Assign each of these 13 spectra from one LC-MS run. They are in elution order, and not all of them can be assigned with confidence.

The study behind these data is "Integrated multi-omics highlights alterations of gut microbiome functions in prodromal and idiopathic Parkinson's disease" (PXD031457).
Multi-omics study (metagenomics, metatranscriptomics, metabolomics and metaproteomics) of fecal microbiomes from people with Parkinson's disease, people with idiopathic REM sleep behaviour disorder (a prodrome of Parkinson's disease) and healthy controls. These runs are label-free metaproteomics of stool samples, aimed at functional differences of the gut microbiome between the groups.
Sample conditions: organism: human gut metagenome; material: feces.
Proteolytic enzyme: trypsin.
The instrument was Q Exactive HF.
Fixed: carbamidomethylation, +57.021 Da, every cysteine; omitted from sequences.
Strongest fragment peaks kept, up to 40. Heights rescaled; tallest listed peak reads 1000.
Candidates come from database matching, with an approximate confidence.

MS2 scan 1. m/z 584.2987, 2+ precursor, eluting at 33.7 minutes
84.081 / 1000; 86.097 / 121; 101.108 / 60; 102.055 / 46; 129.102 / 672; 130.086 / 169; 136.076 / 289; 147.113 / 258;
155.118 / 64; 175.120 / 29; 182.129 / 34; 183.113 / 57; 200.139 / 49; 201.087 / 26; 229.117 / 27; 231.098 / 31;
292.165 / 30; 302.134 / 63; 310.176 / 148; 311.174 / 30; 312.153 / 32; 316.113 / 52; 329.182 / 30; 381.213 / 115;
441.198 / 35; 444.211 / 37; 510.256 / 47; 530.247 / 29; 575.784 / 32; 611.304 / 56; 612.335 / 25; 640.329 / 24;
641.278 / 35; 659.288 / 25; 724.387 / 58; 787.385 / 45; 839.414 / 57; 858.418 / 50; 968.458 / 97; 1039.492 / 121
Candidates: {"TGELKEEAYK": 0.90}
Elemental formula: C51H82N12O19; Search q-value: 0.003
Matched peaks:
* 147.113 = y1
* 310.176 = y2
* 381.213 = y3
* 510.256 = y4
* 787.385 = b7
* 858.418 = b8
* 129.102 = y1-18
* 130.086 = y1-17
* 292.165 = y2-18
* 640.329 = b6-18
* 575.784 = parent-17(2+)
* 84.081 = immonium K-17
* 86.097 = immonium L/I
* 101.108 = immonium K
* 102.055 = immonium E
* 136.076 = immonium Y

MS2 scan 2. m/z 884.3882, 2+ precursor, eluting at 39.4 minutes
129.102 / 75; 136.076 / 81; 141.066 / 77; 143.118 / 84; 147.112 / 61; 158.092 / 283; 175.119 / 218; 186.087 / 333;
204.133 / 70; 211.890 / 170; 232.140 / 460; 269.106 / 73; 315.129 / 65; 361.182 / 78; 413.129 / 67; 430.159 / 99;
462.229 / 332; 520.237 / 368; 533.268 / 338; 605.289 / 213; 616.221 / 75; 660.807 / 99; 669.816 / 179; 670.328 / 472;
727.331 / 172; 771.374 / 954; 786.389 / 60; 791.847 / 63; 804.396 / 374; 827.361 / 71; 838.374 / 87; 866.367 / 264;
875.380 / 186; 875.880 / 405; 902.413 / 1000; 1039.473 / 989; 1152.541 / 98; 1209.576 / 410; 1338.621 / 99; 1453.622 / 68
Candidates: {"NAEDEGLHMTHATEGR": 0.99}
Elemental formula: C70H110N24O28S; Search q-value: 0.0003
Matched peaks:
* 175.119 = y1
* 232.140 = y2
* 361.182 = y3
* 462.229 = y4
* 533.268 = y5
* 670.328 = y6
* 771.374 = y7
* 902.413 = y8
* 1039.473 = y9
* 520.237 = y9(2+)
* 1152.541 = y10
* 1209.576 = y11
* 605.289 = y11(2+)
* 1338.621 = y12
* 669.816 = y12(2+)
* 727.331 = y13(2+)
* 791.847 = y14(2+)
* 827.361 = y15(2+)
* 186.087 = b2
* 315.129 = b3
* 430.159 = b4
* 616.221 = b6
* 866.367 = b8
* 660.807 = y12-18(2+)
* 413.129 = b4-17
* 158.092 = a2
* 875.380 = parent-18(2+)
* 875.880 = parent-17(2+)
* 269.106 = int. HM

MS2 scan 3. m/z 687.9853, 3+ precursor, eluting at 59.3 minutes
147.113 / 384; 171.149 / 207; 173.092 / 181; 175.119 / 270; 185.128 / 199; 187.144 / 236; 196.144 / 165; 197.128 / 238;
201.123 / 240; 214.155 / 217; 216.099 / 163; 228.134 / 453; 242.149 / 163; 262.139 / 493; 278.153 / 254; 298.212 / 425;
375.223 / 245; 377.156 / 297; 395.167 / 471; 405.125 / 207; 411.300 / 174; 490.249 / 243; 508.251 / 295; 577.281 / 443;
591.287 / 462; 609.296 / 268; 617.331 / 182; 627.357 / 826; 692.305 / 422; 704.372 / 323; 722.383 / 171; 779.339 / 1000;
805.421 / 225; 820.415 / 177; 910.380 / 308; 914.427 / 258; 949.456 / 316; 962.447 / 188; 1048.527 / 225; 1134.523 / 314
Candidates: {"EQHITITAGSNMSDSDIDK": 0.99}
Elemental formula: C83H136N24O35S; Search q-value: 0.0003
Matched peaks:
* 147.113 = y1
* 262.139 = y2
* 375.223 = y3
* 490.249 = y4
* 577.281 = y5
* 692.305 = y6
* 779.339 = y7
* 910.380 = y8
* 395.167 = b3
* 508.251 = b4
* 609.296 = b5
* 722.383 = b6
* 377.156 = b3-18
* 591.287 = b5-18
* 704.372 = b6-18
* 805.421 = b7-18
* 173.092 = int. TA
* 216.099 = int. AGS
* 405.125 = int. SDSD

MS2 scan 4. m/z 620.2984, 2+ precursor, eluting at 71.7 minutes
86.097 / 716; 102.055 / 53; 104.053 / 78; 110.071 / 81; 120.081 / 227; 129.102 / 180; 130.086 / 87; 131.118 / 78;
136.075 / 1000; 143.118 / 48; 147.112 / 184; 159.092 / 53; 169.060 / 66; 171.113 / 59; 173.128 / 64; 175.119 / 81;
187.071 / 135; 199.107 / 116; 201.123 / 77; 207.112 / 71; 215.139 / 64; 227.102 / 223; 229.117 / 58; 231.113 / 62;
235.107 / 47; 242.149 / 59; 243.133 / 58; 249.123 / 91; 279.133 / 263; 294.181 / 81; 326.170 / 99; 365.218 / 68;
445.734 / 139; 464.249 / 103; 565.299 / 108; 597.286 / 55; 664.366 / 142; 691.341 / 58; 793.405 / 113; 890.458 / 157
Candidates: {"EGYPEVAEAFK": 0.99}
Elemental formula: C57H82N12O19; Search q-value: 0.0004
Matched peaks:
* 147.112 = y1
* 294.181 = y2
* 365.218 = y3
* 565.299 = y5
* 664.366 = y6
* 793.405 = y7
* 890.458 = y8
* 445.734 = y8(2+)
* 187.071 = b2
* 129.102 = y1-18
* 130.086 = y1-17
* 169.060 = b2-18
* 102.055 = a1
* 143.118 = int. VA-28
* 171.113 = int. VA
* 199.107 = int. PE-28
* 201.123 = int. EV-28
* 227.102 = int. PE
* 229.117 = int. EV
* 326.170 = int. PEV
* 597.286 = int. PEVAEA
* 120.081 = immonium F
* 136.075 = immonium Y

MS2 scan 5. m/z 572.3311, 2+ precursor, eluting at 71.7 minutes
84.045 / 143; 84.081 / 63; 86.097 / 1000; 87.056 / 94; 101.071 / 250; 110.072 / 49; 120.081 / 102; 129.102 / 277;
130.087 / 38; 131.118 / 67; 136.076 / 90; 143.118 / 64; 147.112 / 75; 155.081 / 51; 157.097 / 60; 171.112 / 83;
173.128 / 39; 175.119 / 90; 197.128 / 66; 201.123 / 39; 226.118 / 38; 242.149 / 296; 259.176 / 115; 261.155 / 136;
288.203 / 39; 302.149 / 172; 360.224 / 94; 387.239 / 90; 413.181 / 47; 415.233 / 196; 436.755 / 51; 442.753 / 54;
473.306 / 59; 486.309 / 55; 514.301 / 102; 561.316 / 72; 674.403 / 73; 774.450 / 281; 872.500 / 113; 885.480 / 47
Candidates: {"AGLQPGFLVNK": 0.99}
Elemental formula: C53H86N14O14; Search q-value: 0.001
Matched peaks:
* 147.112 = y1
* 261.155 = y2
* 360.224 = y3
* 473.306 = y4
* 774.450 = y7
* 242.149 = b3
* 129.102 = y1-18
* 130.087 = y1-17
* 885.480 = y8-17
* 101.071 = a2
* 143.118 = int. GL-28
* 155.081 = int. PG
* 171.112 = int. GL
* 226.118 = int. QP
* 302.149 = int. PGF
* 415.233 = int. PGFL
* 514.301 = int. PGFLV
* 84.045 = immonium Q-17
* 84.081 = immonium K-17
* 86.097 = immonium L/I
* 87.056 = immonium N
* 120.081 = immonium F

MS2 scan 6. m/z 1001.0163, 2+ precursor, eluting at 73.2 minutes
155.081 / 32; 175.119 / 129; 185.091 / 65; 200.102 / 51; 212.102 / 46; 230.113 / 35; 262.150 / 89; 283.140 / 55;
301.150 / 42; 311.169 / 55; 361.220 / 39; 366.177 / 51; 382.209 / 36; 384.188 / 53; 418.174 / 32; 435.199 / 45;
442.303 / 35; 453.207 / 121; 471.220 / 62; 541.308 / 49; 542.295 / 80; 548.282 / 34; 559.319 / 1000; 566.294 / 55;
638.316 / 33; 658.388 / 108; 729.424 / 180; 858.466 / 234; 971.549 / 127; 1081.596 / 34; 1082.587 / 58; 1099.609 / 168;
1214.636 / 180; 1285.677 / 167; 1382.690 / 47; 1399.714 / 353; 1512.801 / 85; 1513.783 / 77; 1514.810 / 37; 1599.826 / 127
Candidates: {"AGATTSINADQIEAVPTVSR": 0.99}
Elemental formula: C83H141N25O32; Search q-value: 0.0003
Matched peaks:
* 175.119 = y1
* 262.150 = y2
* 361.220 = y3
* 559.319 = y5
* 658.388 = y6
* 729.424 = y7
* 858.466 = y8
* 971.549 = y9
* 1099.609 = y10
* 1214.636 = y11
* 1285.677 = y12
* 1399.714 = y13
* 1512.801 = y14
* 1599.826 = y15
* 200.102 = b3
* 301.150 = b4
* 541.308 = y5-18
* 542.295 = y5-17
* 1081.596 = y10-18
* 1082.587 = y10-17
* 1382.690 = y13-17
* 283.140 = b4-18
* 384.188 = b5-18
* 471.220 = b6-18
* 212.102 = int. GAT-18
* 230.113 = int. GAT

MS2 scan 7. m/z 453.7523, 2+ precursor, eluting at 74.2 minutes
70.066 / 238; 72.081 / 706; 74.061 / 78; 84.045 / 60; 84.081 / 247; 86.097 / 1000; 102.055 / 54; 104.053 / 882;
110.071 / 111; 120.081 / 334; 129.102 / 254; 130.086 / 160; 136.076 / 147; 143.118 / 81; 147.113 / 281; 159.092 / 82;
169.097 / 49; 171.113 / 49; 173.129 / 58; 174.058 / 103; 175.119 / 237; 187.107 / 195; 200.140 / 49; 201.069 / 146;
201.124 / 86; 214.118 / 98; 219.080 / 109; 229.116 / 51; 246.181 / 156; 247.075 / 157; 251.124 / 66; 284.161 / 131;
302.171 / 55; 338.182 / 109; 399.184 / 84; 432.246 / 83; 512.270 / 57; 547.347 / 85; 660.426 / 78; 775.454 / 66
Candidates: {"MDLSTLVK": 0.75, "MDLVTTVK": 0.20}
Matched peaks (first sequence):
* 147.113 = y1
* 246.181 = y2
* 547.347 = y5
* 660.426 = y6
* 775.454 = y7
* 247.075 = b2
* 129.102 = y1-18
* 130.086 = y1-17
* 219.080 = a2
* 173.129 = int. LS-28
* 201.124 = int. LS
* 229.116 = int. DL
* 284.161 = int. LST-18
* 302.171 = int. LST
* 72.081 = immonium V
* 74.061 = immonium T
* 84.081 = immonium K-17
* 86.097 = immonium L/I
* 104.053 = immonium M

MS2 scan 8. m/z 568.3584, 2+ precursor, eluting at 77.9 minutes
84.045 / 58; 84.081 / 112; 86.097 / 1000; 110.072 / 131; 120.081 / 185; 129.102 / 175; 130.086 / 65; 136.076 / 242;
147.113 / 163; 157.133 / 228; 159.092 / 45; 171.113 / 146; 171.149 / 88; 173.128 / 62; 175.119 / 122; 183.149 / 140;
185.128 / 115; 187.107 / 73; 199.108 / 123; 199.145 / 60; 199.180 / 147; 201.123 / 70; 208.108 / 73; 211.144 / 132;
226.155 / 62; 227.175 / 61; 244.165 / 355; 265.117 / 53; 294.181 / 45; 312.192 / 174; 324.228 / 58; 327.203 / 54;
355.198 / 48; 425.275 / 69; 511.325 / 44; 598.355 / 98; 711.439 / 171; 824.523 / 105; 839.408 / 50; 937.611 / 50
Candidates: {"TPLIISGPIPK": 0.99}
Elemental formula: C54H94N12O14; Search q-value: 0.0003
Matched peaks:
* 147.113 = y1
* 244.165 = y2
* 511.325 = y5
* 598.355 = y6
* 711.439 = y7
* 824.523 = y8
* 937.611 = y9
* 199.108 = b2
* 312.192 = b3
* 425.275 = b4
* 129.102 = y1-18
* 130.086 = y1-17
* 226.155 = y2-18
* 294.181 = b3-18
* 171.113 = a2
* 173.128 = int. IS-28
* 183.149 = int. PL-28
* 199.180 = int. LI-28
* 201.123 = int. IS
* 211.144 = int. PL
* 227.175 = int. LI
* 324.228 = int. PLI
* 355.198 = int. ISGP
* 84.081 = immonium K-17
* 86.097 = immonium L/I

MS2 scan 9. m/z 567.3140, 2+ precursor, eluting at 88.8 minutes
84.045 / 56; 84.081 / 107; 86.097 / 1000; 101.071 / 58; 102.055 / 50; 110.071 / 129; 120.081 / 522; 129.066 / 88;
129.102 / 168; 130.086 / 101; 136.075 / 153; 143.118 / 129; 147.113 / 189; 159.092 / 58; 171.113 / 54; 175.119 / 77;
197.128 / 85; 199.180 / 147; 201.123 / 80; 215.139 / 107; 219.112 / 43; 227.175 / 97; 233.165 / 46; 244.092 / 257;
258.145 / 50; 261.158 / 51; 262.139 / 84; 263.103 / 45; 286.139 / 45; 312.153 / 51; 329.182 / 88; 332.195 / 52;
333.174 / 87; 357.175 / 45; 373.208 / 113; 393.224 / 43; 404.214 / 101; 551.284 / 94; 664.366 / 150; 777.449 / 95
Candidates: {"AGDLLLFAADK": 0.99}
Elemental formula: C52H84N12O16; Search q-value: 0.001
Matched peaks:
* 147.113 = y1
* 262.139 = y2
* 333.174 = y3
* 404.214 = y4
* 551.284 = y5
* 664.366 = y6
* 777.449 = y7
* 129.066 = b2
* 244.092 = b3
* 357.175 = b4
* 129.102 = y1-18
* 130.086 = y1-17
* 101.071 = a2
* 329.182 = a4
* 199.180 = int. LL-28
* 219.112 = int. FA
* 227.175 = int. LL
* 233.165 = int. LF-28
* 261.158 = int. LF
* 286.139 = int. GDL
* 332.195 = int. LFA
* 84.081 = immonium K-17
* 86.097 = immonium L/I
* 120.081 = immonium F

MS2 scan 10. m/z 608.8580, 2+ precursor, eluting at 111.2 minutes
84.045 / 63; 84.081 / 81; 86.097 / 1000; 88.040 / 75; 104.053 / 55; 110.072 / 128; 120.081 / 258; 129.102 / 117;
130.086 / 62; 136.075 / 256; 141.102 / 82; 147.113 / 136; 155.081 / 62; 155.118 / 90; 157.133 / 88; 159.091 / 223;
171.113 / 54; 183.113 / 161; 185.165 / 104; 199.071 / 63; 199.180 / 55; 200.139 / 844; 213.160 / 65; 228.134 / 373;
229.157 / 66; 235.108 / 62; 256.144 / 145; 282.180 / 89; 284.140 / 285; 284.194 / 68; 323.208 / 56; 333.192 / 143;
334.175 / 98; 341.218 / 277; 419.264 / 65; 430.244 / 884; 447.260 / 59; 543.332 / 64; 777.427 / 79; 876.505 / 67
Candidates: {"NLLVAYIPWK": 0.99}
Elemental formula: C61H93N13O13; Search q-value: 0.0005
Matched peaks:
* 147.113 = y1
* 333.192 = y2
* 430.244 = y3
* 543.332 = y4
* 777.427 = y6
* 876.505 = y7
* 228.134 = b2
* 341.218 = b3
* 129.102 = y1-18
* 130.086 = y1-17
* 323.208 = b3-18
* 200.139 = a2
* 171.113 = int. VA
* 185.165 = int. LV-28
* 213.160 = int. LV
* 235.108 = int. AY
* 256.144 = int. PW-28
* 284.140 = int. PW
* 334.175 = int. VAY
* 447.260 = int. LVAY
* 84.081 = immonium K-17
* 86.097 = immonium L/I
* 136.075 = immonium Y
* 159.091 = immonium W

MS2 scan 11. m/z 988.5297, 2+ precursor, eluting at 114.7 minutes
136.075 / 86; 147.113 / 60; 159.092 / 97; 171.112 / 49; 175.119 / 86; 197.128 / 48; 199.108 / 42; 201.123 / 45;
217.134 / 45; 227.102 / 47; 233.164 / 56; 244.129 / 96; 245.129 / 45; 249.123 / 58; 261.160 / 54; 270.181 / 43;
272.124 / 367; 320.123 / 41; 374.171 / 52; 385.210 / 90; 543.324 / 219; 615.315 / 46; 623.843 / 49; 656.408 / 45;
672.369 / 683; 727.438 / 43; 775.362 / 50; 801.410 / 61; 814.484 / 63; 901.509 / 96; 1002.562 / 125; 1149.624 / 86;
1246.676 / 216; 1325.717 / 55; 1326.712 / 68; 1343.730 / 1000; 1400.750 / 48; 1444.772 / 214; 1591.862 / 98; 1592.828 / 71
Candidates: {"DGVLFTPPFTSSALPGITR": 0.99}
Elemental formula: C91H142N22O27; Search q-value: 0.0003
Matched peaks:
* 175.119 = y1
* 543.324 = y5
* 656.408 = y6
* 727.438 = y7
* 814.484 = y8
* 901.509 = y9
* 1002.562 = y10
* 1149.624 = y11
* 1246.676 = y12
* 623.843 = y12(2+)
* 1343.730 = y13
* 672.369 = y13(2+)
* 1444.772 = y14
* 272.124 = b3
* 385.210 = b4
* 1325.717 = y13-18
* 1326.712 = y13-17
* 615.315 = b6-18
* 244.129 = a3
* 171.112 = int. GI
* 199.108 = int. TP
* 217.134 = int. PF-28
* 233.164 = int. LF-28
* 245.129 = int. PF
* 249.123 = int. FT
* 261.160 = int. LF
* 270.181 = int. GVL

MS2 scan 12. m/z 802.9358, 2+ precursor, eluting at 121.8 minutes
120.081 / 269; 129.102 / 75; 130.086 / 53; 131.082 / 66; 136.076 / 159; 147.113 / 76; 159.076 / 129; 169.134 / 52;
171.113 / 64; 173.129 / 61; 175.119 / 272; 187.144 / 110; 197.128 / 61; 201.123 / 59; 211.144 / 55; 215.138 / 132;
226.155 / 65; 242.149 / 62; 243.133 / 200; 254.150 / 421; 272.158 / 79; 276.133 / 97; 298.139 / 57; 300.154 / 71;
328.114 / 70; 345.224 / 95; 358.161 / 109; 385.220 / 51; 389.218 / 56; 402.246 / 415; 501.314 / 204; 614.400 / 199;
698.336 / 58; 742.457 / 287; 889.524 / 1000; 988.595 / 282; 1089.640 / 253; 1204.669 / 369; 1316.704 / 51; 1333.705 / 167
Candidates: {"GTLEDTVFQLVGGIR": 0.99}
Elemental formula: C71H117N19O23; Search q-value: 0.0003
Matched peaks:
* 175.119 = y1
* 345.224 = y3
* 402.246 = y4
* 501.314 = y5
* 614.400 = y6
* 742.457 = y7
* 889.524 = y8
* 988.595 = y9
* 1089.640 = y10
* 1204.669 = y11
* 1333.705 = y12
* 159.076 = b2
* 272.158 = b3
* 385.220 = y4-17
* 254.150 = b3-18
* 698.336 = b7-18
* 131.082 = a2
* 171.113 = int. GI
* 173.129 = int. TV-28
* 187.144 = int. TL-28
* 197.128 = int. TL-18
* 201.123 = int. TV
* 215.138 = int. TL
* 242.149 = int. QL
* 243.133 = int. LE
* 276.133 = int. FQ
* 358.161 = int. LED
* 389.218 = int. FQL
* 120.081 = immonium F

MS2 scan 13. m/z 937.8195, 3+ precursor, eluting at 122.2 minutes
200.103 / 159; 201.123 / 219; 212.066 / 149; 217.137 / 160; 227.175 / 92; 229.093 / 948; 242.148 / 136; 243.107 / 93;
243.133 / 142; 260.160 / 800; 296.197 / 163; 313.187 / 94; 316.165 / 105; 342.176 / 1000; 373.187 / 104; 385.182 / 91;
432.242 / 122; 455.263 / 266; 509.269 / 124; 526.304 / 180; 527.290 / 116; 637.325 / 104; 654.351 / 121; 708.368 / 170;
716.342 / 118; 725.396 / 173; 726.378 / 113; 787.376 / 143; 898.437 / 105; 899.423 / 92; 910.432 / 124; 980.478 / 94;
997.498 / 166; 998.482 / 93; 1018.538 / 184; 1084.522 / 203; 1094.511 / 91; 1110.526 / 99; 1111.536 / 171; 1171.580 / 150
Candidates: {"NNILAQAGQSMLAQANQSNQGVLSLLQ": 0.90}
Elemental formula: C117H199N37O41S; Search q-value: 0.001
Matched peaks:
* 260.160 = y2
* 229.093 = b2
* 342.176 = b3
* 455.263 = b4
* 526.304 = b5
* 654.351 = b6
* 725.396 = b7
* 997.498 = b10
* 242.148 = y2-18
* 243.133 = y2-17
* 212.066 = b2-17
* 509.269 = b5-17
* 637.325 = b6-17
* 708.368 = b7-17
* 980.478 = b10-17
* 1110.526 = b11-18
* 1111.536 = b11-17
* 200.103 = int. AQ
* 201.123 = int. LS
* 227.175 = int. IL
* 243.107 = int. NQ
* 313.187 = int. LAQ
* 385.182 = int. QAGQ